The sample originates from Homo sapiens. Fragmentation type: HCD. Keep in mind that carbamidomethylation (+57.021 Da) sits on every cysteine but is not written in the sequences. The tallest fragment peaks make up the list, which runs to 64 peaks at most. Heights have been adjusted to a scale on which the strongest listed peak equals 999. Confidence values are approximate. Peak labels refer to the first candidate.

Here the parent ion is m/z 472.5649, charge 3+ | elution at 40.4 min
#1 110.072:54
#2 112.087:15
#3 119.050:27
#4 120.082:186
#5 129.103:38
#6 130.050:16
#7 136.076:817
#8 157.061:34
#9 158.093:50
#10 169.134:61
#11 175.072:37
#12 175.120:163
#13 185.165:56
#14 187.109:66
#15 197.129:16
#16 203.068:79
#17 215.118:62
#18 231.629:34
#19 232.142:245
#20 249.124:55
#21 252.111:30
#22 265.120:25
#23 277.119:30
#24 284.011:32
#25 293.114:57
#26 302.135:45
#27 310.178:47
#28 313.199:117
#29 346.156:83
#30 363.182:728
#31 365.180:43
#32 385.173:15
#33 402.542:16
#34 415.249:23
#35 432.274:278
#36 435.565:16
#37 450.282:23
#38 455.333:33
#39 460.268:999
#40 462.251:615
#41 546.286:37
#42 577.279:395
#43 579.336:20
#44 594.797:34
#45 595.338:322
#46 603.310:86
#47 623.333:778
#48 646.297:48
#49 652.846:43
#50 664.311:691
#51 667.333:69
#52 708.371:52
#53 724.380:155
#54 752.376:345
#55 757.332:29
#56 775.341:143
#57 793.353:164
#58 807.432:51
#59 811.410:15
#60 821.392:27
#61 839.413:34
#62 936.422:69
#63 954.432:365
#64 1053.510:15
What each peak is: 175.120 -> y1+, 232.142 -> y2+, 363.182 -> y3+, 462.251 -> y4+, 231.629 -> y4++, 577.279 -> y5+, 664.311 -> y6+, 793.353 -> y7+, 313.199 -> b3+, 460.268 -> b4+, 623.333 -> b5+, 752.376 -> b6+, 839.413 -> b7+, 954.432 -> b8+, 1053.510 -> b9+, 158.093 -> y1-NH3+, 215.118 -> y2-NH3+, 346.156 -> y3-NH3+, 646.297 -> y6-H2O+, 775.341 -> y7-H2O+, 821.392 -> b7-H2O+, 936.422 -> b8-H2O+, 432.274 -> a4+, 595.338 -> a5+, 724.380 -> a6+, 811.410 -> a7+, 175.072 -> internal SD-CO, 203.068 -> internal SD, 265.120 -> internal YE-CO, 293.114 -> internal YE, 302.135 -> internal SDV, 112.087 -> imm. R-NH3, 120.082 -> imm. F, 136.076 -> imm. Y
Match: RVGFYESDVMGR
Probability: 99%
PTMs: none; Formula: C61H94N18O19S; Theoretical neutral mass: 1414.6663 Da; Intensity explained: 88%; Backbone bonds with an ion: 9 of 11; Protein match: Alpha-2-macroglobulin (A2M, P01023); Residues: 704-715; Species: Homo sapiens; Observed mass: 1414.673 Da; Residues whose order the peaks leave open: R1-G3